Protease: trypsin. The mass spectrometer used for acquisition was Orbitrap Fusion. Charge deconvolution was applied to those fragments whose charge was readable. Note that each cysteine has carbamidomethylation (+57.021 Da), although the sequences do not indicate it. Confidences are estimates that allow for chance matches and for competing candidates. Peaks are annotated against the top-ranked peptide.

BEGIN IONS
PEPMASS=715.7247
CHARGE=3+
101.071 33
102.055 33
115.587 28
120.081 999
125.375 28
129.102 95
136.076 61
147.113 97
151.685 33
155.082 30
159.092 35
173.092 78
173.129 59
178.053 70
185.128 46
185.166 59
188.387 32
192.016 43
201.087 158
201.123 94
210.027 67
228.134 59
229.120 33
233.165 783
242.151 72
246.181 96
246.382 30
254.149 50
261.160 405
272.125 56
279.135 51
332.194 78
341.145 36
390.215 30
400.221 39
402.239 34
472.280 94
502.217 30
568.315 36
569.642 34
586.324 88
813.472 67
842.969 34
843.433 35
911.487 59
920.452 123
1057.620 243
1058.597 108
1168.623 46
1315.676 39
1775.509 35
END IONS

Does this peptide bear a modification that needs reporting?
No, there is none to report.

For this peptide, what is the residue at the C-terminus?
Lysine [K].

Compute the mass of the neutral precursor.
2144.152 Da, where the mass equals 3 times (m/z − 1.00728).

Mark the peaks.
| m/z | ion |
|---|---|
| 147.11 | y(1) |
| 246.18 | y(2) |
| 472.28 | y(4) |
| 586.32 | y(5) |
| 813.47 | y(7) |
| 1057.62 | y(9) |
| 842.97 | y(15)^2+ |
| 261.16 | b(2) |
| 332.19 | b(3) |
| 129.10 | y(1)-18 |
| 568.32 | y(5)-18 |
| 1168.62 | y(10)-17 |
| 1315.68 | b(12)-17 |
| 233.17 | a(2) |
| 173.09 | int AE-28 |
| 173.13 | int SL-28 |
| 185.13 | int LA |
| 201.09 | int AE |
| 201.12 | int SL |
| 229.12 | int VE |
| 272.13 | int AEA |
| 341.15 | int NPE |
| 101.07 | Q immonium |
| 102.06 | E immonium |
| 120.08 | F immonium |

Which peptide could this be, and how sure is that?
#1 FLAEASLVEQPFVKNPEVK 99%

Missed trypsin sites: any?
1, located after K14.

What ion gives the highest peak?
m/z 120.081: F immonium, the immonium ion of phenylalanine.